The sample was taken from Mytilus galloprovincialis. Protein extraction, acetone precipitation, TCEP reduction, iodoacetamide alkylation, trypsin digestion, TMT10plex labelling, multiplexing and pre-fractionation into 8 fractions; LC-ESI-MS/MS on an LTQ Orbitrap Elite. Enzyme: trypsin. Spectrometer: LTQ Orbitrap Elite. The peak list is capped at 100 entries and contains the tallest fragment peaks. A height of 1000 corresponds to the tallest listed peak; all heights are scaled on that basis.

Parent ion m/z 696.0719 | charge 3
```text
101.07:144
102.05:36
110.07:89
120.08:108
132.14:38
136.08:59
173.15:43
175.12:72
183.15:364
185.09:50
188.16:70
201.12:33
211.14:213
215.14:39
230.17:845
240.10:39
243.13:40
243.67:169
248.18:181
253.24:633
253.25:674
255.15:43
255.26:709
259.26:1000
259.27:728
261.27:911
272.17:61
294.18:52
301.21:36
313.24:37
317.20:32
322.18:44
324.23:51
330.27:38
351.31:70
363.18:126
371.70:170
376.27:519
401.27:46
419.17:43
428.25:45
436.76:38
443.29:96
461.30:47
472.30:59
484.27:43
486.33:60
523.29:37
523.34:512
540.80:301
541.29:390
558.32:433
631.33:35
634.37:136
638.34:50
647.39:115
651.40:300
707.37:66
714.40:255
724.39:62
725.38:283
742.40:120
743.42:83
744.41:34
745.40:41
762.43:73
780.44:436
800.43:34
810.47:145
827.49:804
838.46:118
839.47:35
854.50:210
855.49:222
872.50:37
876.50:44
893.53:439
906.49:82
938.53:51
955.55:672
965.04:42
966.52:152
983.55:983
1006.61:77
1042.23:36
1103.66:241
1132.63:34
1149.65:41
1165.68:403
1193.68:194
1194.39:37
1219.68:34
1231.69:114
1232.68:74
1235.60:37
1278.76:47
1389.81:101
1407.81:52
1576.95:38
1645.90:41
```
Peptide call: [TMT6plex]-GRDPSIQPILEQFK[TMT6plex] 99%
Modified residues: a TMT 6/10/11-plex tag on the N-terminus and a TMT 6/10/11-plex tag on K14
Formula: C89[13C]8H158N22[15N]2O26
Monoisotopic mass: 2085.1988 Da
Mass error: -2.4 ppm
Bonds covered: 11 of 13
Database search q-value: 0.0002
Taxon: Mytilus galloprovincialis
Precursor neutral mass: 2085.194 Da
Stretches of unproven order: G1-R2, P4-S5
Annotation: b7 (983.55); tag ion (230.17); a6 (827.49); a7 (955.55); y1 (376.27); y2 (523.34); y5 (893.53); y4 (780.44); b3 (558.32); a9 (1165.68); b3-NH3 (541.29); b8++ (540.80); y3 (651.40); b5-NH3 (725.38); a5 (714.40); y7 (1103.66); b6 (855.49); b9 (1193.68); b5++ (371.70); b7-NH3 (966.52); imm Q (101.07); y3-NH3 (634.37); b5 (742.40); b6-NH3 (838.46); imm F (120.08); b2 (443.29); y6 (1006.61); y4-H2O (762.43); b5-H2O (724.39); PIL internal (324.23); b4-NH3 (638.34); b6++ (428.25); y5-NH3 (876.50); ILEQ internal (484.27); PSIQP internal (523.29); imm E (102.05)